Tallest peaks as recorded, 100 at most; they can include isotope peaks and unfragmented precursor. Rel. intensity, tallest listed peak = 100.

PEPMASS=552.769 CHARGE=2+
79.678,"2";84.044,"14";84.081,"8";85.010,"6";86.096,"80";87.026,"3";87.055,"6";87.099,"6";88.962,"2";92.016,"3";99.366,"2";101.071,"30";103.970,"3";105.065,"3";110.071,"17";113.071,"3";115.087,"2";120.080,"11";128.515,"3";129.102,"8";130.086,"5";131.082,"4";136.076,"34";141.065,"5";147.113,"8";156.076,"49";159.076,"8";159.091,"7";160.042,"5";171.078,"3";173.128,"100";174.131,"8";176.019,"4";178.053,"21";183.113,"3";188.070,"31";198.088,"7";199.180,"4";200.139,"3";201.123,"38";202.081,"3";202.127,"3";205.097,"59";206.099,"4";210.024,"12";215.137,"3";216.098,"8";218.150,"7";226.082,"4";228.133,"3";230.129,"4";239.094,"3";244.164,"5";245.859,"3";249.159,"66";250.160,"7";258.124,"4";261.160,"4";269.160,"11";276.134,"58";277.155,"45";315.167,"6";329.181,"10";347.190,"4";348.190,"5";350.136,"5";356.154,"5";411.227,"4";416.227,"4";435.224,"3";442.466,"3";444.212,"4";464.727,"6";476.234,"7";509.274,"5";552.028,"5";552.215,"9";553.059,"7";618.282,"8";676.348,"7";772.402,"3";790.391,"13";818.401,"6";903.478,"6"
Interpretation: ASQSISDFLH - low
Observed mass: 1103.523 Da
Peaks accounted for:
| m/z | ion |
|---|---|
| 84.044 | immonium Q-NH3 |
| 86.096 | immonium L/I |
| 87.099 | immonium L/I iso1 |
| 101.071 | immonium Q |
| 110.071 | immonium H |
| 120.080 | immonium F |
| 131.082 | a2 |
| 141.065 | b2-H2O |
| 156.076 | y1 |
| 159.076 | b2 |
| 269.160 | y2 |
| 329.181 | QSI internal |
| 350.136 | SDF internal |
| 356.154 | b4-H2O |
| 416.227 | y3 |
| 464.727 | y8-H2O^2 |
| 618.282 | y5 |
| 818.401 | y7 |

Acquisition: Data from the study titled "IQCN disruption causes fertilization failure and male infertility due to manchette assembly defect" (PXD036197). The analysed material came from Mus musculus. The sample: strain: C57BL/6J; material: testis; time: 8 weeks of age; extract: calmodulin immunoprecipitation eluate. For digestion, trypsin was used. MS used: Q Exactive HF. Fragment peaks have been charge-reduced to 1+ wherever their charge could be determined.